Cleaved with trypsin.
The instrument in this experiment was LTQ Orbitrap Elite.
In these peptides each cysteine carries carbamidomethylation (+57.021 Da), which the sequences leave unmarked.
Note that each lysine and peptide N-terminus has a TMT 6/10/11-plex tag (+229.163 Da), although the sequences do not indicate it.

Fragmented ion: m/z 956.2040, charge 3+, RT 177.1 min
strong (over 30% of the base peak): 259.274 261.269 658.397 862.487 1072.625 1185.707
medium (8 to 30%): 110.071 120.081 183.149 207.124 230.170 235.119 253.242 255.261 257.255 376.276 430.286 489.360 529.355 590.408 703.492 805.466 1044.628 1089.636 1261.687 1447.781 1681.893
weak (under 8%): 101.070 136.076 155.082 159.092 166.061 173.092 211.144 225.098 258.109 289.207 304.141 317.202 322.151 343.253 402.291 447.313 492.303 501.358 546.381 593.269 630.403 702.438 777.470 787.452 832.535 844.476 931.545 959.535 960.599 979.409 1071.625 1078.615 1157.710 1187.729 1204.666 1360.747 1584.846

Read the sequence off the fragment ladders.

A neutral mass of 2865.590 Da follows from the precursor at m/z 956.2040 with charge 3+.

Beginning at water plus a proton (19.018), read the y ions from the C-terminus:
y1 376.276: +357.258 = K(+229.16)
y2 489.360: +113.084 = L/I
y3 590.408: +101.048 = T
y4 703.492: +113.084 = L/I
y5 832.535: +129.043 = E
y6 960.599: +128.064 = Q
y7 1089.636: +129.037 = E
y8 1204.666: +115.030 = D
y9 1261.687: +57.021 = G
y10 1360.747: +99.060 = V
y11 1447.781: +87.034 = S
y12 1584.846: +137.065 = H
y13 1681.893: +97.047 = P
The whole peptide (MH+) lies 1184.70 above the last y ion, matching an unread stretch

b-ion series, N-terminus onward, starting at 1.007 (a proton):
b1 317.202: +316.195 = S with the terminal +229.16
b2 430.286: +113.084 = L/I
b3 529.355: +99.069 = V
b4 658.397: +129.042 = E
b5 805.466: +147.069 = F
b6 862.487: +57.021 = G
b7 959.535: +97.048 = P
b8 1072.625: +113.090 = L/I
b9 1185.707: +113.082 = L/I

Record: peptide SLVEFGPILPHSVGDEQEITIK, matched; mass 2865.589 Da, calculated. Caveat: nothing in these steps tells L from I.

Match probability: 0.99
Annotation: y_1 at 376.276, y_2 at 489.360, y_3 at 590.408, y_4 at 703.492, y_5 at 832.535, y_6 at 960.599, y_7 at 1089.636, y_8 at 1204.666, y_9 at 1261.687, y_10 at 1360.747, y_11 at 1447.781, y_12 at 1584.846, y_13 at 1681.893, b_1 at 317.202, b_2 at 430.286, b_3 at 529.355, b_4 at 658.397, b_5 at 805.466, b_6 at 862.487, b_7 at 959.535, b_8 at 1072.625, b_9 at 1185.707, y_7-H2O at 1071.625, b_5-H2O at 787.452, b_6-H2O at 844.476, a_1 at 289.207, a_2 at 402.291, a_3 at 501.358, a_4 at 630.403, a_5 at 777.470, a_7 at 931.545, a_8 at 1044.628, a_9 at 1157.710, int(GP) at 155.082, int(PI-CO) at 183.149, int(PH-CO) at 207.124, int(PI) at 211.144, int(HS) at 225.098, int(PH) at 235.119, int(EQ) at 258.109, int(PHS-H2O) at 304.141, int(PHS) at 322.151, int(PHSVGD) at 593.269, imm Q at 101.070, imm H at 110.071, imm F at 120.081, whole tag at 230.170